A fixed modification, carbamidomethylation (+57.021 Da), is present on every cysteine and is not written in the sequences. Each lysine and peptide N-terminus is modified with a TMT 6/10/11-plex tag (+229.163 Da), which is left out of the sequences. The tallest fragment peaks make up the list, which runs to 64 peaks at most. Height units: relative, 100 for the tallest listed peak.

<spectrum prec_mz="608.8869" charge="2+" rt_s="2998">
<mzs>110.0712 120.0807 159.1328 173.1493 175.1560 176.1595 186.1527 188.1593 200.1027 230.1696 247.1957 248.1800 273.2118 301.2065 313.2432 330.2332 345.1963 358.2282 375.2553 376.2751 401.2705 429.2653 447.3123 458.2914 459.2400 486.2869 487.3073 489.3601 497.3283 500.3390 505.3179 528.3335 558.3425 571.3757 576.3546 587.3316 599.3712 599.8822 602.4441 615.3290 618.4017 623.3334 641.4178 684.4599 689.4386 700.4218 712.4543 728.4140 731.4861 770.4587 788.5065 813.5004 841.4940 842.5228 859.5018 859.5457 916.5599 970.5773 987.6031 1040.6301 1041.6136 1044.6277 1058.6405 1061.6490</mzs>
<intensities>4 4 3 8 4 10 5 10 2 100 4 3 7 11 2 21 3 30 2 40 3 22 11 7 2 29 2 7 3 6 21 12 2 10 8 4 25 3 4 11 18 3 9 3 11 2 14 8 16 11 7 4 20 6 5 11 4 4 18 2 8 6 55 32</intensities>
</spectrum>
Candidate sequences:
1. AQVLEAK	99%
Modified residues: only the fixed ones | Theoretical neutral mass: 1215.7593 Da | Error: -0.0 ppm | Cleavages seen: 6 of 6 | Protein: La protein homolog (La, P40796) | Species: Drosophila melanogaster | Precursor neutral mass: 1215.759 Da | Residues whose order the peaks leave open: none
Matched peaks: {"y(1)": 376.2751, "y(2)": 447.3123, "y(3)": 576.3546, "y(4)": 689.4386, "y(5)": 788.5065, "y(6)": 916.5599, "b(1)": 301.2065, "b(2)": 429.2653, "b(3)": 528.3335, "b(4)": 641.4178, "b(5)": 770.4587, "b(6)": 841.4940, "y(3)-H2O": 558.3425, "a(1)": 273.2118, "a(2)": 401.2705, "a(3)": 500.3390, "a(6)": 813.5004, "prec-H2O++": 599.8822, "intact tag": 230.1696}

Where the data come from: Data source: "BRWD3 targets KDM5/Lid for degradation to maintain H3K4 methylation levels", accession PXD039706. The sample was sourced from Drosophila melanogaster. Recorded for this sample: material: embryos; time: 18-24 h after egg laying; extract: anti-HA immunoprecipitation; mixed conditions: BRWD3-HA IP and Oregon-R control IP, 3 replicates each. Digestion was done with trypsin. Acquisition: HCD on Orbitrap Fusion.